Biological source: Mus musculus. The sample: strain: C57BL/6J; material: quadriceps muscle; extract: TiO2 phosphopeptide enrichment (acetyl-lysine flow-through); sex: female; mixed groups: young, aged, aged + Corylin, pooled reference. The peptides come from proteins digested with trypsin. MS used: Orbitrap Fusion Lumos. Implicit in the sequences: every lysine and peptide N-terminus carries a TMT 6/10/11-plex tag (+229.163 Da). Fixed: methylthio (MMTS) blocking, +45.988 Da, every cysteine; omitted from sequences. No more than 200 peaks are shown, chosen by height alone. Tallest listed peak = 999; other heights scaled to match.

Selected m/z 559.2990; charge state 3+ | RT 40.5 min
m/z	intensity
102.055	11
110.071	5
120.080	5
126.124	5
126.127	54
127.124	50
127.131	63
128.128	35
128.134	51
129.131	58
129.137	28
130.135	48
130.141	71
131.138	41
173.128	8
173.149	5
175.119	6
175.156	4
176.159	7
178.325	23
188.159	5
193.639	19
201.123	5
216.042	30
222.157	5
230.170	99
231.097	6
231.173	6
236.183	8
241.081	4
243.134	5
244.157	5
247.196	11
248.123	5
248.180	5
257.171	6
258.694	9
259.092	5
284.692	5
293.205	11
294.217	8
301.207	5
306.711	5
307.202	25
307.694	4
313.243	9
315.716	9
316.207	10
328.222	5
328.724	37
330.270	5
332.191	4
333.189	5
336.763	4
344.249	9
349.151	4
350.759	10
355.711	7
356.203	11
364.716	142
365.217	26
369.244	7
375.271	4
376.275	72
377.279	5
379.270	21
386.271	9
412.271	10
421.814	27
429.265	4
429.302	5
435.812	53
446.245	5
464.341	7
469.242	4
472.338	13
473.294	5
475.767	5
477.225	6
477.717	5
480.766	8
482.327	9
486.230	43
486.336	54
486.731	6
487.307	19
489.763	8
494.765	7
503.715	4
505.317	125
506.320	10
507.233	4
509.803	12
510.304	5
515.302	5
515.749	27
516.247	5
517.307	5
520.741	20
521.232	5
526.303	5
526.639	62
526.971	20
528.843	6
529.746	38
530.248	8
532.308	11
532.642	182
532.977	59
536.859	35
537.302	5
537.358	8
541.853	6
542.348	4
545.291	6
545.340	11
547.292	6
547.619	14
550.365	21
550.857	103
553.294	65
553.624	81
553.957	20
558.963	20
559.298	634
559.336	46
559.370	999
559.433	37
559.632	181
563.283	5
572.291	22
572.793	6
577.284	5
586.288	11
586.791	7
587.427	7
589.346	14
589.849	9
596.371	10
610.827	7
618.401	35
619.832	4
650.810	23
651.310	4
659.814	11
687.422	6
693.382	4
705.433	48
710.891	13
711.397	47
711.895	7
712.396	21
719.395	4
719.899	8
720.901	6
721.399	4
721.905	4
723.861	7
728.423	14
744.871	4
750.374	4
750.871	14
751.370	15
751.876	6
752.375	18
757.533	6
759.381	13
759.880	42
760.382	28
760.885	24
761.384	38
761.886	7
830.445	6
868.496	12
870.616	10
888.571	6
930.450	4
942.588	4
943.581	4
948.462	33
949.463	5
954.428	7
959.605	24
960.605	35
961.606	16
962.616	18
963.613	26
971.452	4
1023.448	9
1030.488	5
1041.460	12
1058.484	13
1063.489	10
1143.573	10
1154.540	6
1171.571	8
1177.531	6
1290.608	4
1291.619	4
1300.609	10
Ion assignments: {"376.28": "y1", "505.32": "y2", "618.40": "y3", "705.43": "y4", "948.46": "y5", "1063.49": "y6", "1177.53": "y7", "1290.61": "y8", "386.27": "b1", "193.64": "b1++", "307.20": "b3++", "728.42": "b4", "364.72": "b4++", "971.45": "b5", "486.23": "b5++", "1058.48": "b6", "529.75": "b6++", "1171.57": "b7", "586.29": "b7++", "1300.61": "b8", "650.81": "b8++", "487.31": "y2-H2O", "244.16": "y2-H2O++", "687.42": "y4-H2O", "930.45": "y5-H2O", "482.33": "b2-NH3", "596.37": "b3-NH3", "711.40": "b4-NH3", "355.71": "b4-H2O++", "356.20": "b4-NH3++", "954.43": "b5-NH3", "477.23": "b5-H2O++", "477.72": "b5-NH3++", "1041.46": "b6-NH3", "520.74": "b6-H2O++", "521.23": "b6-NH3++", "1154.54": "b7-NH3", "577.28": "b7-H2O++", "1030.49": "a6", "1143.57": "a7", "526.64": "precursor-H3PO4+++", "553.29": "precursor-H2O+++", "553.62": "precursor-NH3+++", "559.30": "precursor+++", "173.13": "int(SI-CO)", "201.12": "int(SI)", "243.13": "int(IE)", "102.06": "imm E", "216.04": "imm Y(ph)", "230.17": "tag ion", "126.12": "reporter ion", "126.13": "reporter ion", "127.12": "reporter ion", "127.13": "reporter ion", "128.13": "reporter ion", "128.13": "reporter ion", "129.13": "reporter ion", "129.14": "reporter ion", "130.14": "reporter ion", "130.14": "reporter ion", "131.14": "reporter ion", "231.17": "tag ion isotope", "365.22": "b4++ isotope", "377.28": "y1 isotope", "486.73": "b5++ isotope", "506.32": "y2 isotope", "526.97": "precursor-H3PO4+++ isotope", "530.25": "b6++ isotope", "553.96": "precursor-NH3+++ isotope", "586.79": "b7++ isotope", "651.31": "b8++ isotope", "712.40": "b4-NH3 isotope", "949.46": "y5 isotope", "1291.62": "y8 isotope"}
Match: RLNDY(ph)SIEK, secure
PTMs: phosphorylation on Y5; Molecular formula: C65[13C]8H121N16[15N]2O24P; Share of listed intensity explained: 47%; Cleavages seen: 8 of 8; Source protein: Titin (Ttn, A2ASS6); Protein positions: 8761-8769; Observed mass: 1674.875 Da; Residues the ladder does not order: none